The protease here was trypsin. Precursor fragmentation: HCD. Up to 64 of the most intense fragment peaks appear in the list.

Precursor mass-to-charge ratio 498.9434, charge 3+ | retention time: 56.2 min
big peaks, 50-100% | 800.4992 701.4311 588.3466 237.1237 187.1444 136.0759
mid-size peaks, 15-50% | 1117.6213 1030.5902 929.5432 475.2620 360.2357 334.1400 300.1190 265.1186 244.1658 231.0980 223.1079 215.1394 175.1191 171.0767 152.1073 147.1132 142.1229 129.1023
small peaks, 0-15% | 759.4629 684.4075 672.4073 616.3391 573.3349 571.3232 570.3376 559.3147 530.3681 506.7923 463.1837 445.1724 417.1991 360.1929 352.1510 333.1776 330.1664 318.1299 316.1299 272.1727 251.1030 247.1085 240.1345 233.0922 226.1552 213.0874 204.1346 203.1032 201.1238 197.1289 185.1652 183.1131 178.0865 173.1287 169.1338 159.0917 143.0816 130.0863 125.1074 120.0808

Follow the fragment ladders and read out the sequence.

The precursor sits at m/z 498.9434 with charge 3+, so the neutral mass is 1493.808 Da.

Here is the y series, read from the C-terminus and starting from water plus a proton (19.018):
y1 147.1132: +128.0954 = K
y2 204.1346: +57.0214 = G
y3 360.2357: +156.1011 = R
y4 475.2620: +115.0263 = D
y5 588.3466: +113.0846 = L/I
y6 701.4311: +113.0845 = L/I
y7 800.4992: +99.0681 = V
y8 929.5432: +129.0440 = E
y9 1030.5902: +101.0470 = T
y10 1117.6213: +87.0311 = S
MH+ exceeds the last y ion by 377.19, corresponding to unidentified residues

Sequence with mass gaps: <gap 377.19>STEVLLDRGK. Mass does not tell L from I, so L stands for either.

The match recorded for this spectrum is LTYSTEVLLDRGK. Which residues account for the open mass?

Gap 377.19 -> LTY (377.195)
Peptide mass: 1493.809 Da (calculated).

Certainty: 0.99
Identified fragments: 147.1132 -> y(1) | 204.1346 -> y(2) | 360.2357 -> y(3) | 475.2620 -> y(4) | 588.3466 -> y(5) | 701.4311 -> y(6) | 800.4992 -> y(7) | 929.5432 -> y(8) | 1030.5902 -> y(9) | 1117.6213 -> y(10) | 559.3147 -> y(10)^2+ | 215.1394 -> b(2) | 129.1023 -> y(1)-H2O | 130.0863 -> y(1)-NH3 | 570.3376 -> y(5)-H2O | 571.3232 -> y(5)-NH3 | 684.4075 -> y(6)-NH3 | 506.7923 -> y(9)-H2O^2+ | 197.1289 -> b(2)-H2O | 360.1929 -> b(3)-H2O | 187.1444 -> a(2) | 203.1032 -> internal TE-CO | 213.0874 -> internal TE-H2O | 223.1079 -> internal YS-CO | 231.0980 -> internal TE | 233.0922 -> internal YS-H2O | 237.1237 -> internal TY-CO | 247.1085 -> internal TY-H2O | 251.1030 -> internal YS | 265.1186 -> internal TY | 300.1190 -> internal STE-H2O | 318.1299 -> internal STE | 330.1664 -> internal TEV | 334.1400 -> internal TYS-H2O | 352.1510 -> internal TYS | 417.1991 -> internal STEV | 136.0759 -> immonium Y